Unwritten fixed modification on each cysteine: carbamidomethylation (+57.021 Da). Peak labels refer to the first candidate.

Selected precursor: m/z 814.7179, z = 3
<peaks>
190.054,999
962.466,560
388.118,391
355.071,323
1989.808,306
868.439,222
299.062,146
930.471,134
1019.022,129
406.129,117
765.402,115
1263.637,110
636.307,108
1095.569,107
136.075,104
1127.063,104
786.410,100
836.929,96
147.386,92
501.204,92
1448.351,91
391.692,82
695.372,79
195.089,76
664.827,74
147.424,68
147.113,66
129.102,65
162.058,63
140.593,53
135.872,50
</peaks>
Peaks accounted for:
y1: 147.113
y5: 636.307
y10: 1263.637
y16^2: 868.439
y18^2: 962.466
y19^2: 1019.022
y21^2: 1127.063
b1: 190.054
b3: 406.129
y1-18: 129.102
b3-18: 388.118
b4-18: 501.204
a1: 162.058
Rank 1: (+42.01)-M(+15.99)DTLSTGSLSGAQKEELM(+15.99)DQVK, 0.90
Calculated mass: 2441.1302 Da
Bond coverage: 7 of 21
Neutral mass: 2441.132 Da

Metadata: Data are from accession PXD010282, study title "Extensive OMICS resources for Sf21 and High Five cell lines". Organisms in this study: Spodoptera frugiperda and Trichoplusia ni. Sample details: strain: High Five; material: cells; extract: tryptic peptides, high pH reversed-phase prefractionated; method: MaxQuant Andromeda peak list, HCD FTMS. Digestion of the proteins employed trypsin. These are deconvoluted peaks, so an ion of higher charge, the precursor included, can appear at its 1+ m/z.